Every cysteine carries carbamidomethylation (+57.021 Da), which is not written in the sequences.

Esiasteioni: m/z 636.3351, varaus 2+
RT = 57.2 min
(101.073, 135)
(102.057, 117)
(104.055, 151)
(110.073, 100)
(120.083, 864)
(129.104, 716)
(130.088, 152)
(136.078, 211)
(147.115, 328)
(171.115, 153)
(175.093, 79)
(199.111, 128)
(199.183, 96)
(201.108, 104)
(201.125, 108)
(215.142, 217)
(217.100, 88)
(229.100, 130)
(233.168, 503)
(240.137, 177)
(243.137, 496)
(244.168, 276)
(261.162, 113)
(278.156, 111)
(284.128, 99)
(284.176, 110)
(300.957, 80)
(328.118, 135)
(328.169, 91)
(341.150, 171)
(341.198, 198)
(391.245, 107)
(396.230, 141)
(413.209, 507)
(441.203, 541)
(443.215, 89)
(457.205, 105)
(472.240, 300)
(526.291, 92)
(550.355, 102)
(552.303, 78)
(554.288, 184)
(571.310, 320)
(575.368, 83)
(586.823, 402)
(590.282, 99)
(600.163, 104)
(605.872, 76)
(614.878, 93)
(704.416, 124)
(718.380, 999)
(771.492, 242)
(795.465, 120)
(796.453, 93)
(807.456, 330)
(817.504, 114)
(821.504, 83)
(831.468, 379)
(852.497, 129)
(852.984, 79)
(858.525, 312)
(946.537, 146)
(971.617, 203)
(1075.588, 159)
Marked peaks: 147.115 = y1 +K, 284.176 = y2 +H, 341.198 = y3 +G, 472.240 = y4 +M, 571.310 = y5 +V, 718.380 = y6 +F, 831.468 = y7 +I, 328.118 = b3 +[-17.0265]-QTD, 441.203 = b4 +L, 554.288 = b5 +I, 129.104 = y1-H2O, 130.088 = y1-NH3, 413.209 = a4, 526.291 = a5, 101.073 = Q immonium, 104.055 = M immonium, 110.073 = H immonium, 120.083 = F immonium
First choice: [-17.0265]-QTDLIFVMGHK
Confidence in the match: 99%
Mods: cyclisation to pyroglutamate on the N-terminus; Formula: C58H90N14O16S; Calculated mass: 1270.6380 Da; Precursor mass error: +13.9 ppm; Bond coverage: 8 of 10; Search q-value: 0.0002; Protein match: Cyclic-di-AMP phosphodiesterase (RAK27_13895, A0AAW9K1N6); Neutral mass: 1270.656 Da

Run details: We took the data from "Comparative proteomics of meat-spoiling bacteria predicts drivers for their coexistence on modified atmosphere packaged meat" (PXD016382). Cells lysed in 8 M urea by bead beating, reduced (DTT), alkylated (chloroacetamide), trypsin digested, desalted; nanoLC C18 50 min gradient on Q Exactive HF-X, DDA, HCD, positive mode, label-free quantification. Peptides were generated by digestion with trypsin. The peptide ions were fragmented by HCD; the mass spectrometer was Q Exactive HF-X.